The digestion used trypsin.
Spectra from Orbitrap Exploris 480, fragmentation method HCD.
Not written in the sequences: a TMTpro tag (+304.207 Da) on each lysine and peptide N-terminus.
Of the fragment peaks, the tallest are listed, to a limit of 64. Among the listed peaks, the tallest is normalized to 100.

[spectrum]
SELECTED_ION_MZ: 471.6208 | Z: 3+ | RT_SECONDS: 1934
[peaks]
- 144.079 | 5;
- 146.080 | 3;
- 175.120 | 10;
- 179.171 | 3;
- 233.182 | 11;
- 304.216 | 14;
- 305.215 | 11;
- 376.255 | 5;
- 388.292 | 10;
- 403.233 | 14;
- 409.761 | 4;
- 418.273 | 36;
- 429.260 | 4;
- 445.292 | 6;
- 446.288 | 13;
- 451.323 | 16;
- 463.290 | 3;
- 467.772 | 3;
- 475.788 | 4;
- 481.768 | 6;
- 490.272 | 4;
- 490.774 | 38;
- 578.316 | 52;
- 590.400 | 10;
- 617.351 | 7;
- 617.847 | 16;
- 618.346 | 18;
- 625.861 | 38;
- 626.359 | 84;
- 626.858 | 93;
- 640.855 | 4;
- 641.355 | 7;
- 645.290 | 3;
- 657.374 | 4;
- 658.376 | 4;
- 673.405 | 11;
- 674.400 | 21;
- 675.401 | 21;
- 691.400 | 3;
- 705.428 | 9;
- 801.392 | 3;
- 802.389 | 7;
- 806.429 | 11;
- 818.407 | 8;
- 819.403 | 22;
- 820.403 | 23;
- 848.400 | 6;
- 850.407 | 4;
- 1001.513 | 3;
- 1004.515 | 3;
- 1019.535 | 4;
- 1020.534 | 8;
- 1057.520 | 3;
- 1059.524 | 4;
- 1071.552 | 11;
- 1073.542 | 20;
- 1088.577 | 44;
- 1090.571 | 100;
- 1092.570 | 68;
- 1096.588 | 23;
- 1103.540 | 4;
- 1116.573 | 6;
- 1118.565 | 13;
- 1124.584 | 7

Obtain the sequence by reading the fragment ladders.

The uncharged mass of the precursor at m/z 471.6208 (3+) is 1411.841 Da.

b series | from N-terminus | start H+ (1.007):
b1 376.255: +375.248 = A with the terminal +304.21
b2 463.290: +87.035 = S
b3 578.316: +115.026 = D
b4 691.400: +113.084 = L/I
b5 806.429: +115.029 = D
The last b ion falls 588.41 short of MH+ minus water, which corresponds to a gap consistent with K(+304.21) + R

Result: ASDLD{588.41}, incomplete where a mass is shown. Mass does not tell L from I, so L stands for either.

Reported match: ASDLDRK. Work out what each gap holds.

588.41: RK[+304.2071], 588.403 by calculation
Whole peptide: calculated 1411.828 Da, measured 1411.841.

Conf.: 99%
Peak annotations:
304.216	y2++
305.215	intact tag
376.255	b1
409.761	y4-NH3++
418.273	y4++
451.323	y1
463.290	b2
475.788	y5++
481.768	b6++
578.316	b3
590.400	y2-NH3
691.400	b4
705.428	y3-NH3
806.429	b5